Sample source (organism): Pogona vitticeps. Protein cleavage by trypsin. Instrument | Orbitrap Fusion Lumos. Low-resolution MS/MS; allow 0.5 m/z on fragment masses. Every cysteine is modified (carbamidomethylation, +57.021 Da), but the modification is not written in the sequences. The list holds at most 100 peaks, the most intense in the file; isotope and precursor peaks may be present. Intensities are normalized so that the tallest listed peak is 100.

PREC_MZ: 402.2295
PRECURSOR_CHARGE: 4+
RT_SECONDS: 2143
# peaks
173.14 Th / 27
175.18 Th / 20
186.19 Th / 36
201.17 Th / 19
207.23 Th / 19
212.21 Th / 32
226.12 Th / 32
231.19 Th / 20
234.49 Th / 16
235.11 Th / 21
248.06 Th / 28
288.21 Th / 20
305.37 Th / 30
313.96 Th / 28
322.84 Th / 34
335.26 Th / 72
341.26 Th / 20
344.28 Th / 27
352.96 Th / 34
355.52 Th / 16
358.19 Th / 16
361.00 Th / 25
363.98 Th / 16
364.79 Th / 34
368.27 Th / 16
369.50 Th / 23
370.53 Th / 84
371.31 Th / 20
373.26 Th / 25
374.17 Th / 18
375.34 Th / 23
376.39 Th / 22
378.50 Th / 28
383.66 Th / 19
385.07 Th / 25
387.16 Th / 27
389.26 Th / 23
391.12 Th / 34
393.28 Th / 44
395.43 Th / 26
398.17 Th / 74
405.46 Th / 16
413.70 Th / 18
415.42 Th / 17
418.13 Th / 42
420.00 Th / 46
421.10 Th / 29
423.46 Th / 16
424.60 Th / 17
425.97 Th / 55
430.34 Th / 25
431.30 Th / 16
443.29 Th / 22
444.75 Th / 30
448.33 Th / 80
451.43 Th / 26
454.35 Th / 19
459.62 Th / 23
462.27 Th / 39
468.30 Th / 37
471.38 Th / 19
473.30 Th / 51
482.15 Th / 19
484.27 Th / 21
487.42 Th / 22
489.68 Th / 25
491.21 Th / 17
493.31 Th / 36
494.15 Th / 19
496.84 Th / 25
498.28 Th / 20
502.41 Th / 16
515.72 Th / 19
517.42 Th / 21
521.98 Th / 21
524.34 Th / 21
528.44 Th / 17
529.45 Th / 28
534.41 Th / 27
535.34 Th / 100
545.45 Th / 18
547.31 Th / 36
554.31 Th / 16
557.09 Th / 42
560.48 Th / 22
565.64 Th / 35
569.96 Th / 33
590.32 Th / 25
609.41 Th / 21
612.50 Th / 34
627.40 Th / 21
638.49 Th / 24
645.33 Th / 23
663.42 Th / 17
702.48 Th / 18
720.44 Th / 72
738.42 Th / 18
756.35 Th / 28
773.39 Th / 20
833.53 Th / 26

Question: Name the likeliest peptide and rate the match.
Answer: KTTHASFIGKSISTK
Est. probability: 99%
Could also be: none close

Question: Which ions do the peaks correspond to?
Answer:
m/z 212.21: b2-H2O
m/z 231.19: y2-NH3
m/z 335.26: y3
m/z 361.00: y7²⁺
m/z 425.97: y12³⁺
m/z 430.34: y4-H2O
m/z 448.33: y4
m/z 468.30: b4
m/z 534.41: y10²⁺
m/z 535.34: y5
m/z 569.96: y11²⁺
m/z 638.49: y12²⁺
m/z 663.42: y6
m/z 720.44: y7
m/z 773.39: b7
m/z 833.53: y8

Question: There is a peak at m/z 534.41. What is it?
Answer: At m/z 534.41 the ion is y10²⁺, which denotes the last 10 residues (SFIGKSISTK), charge 2+.

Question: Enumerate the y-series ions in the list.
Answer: y3, y4, y5, y6, y7, y8, y10, y11 and y12.

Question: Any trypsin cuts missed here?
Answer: The number of missed sites is 2: after K1 and K10.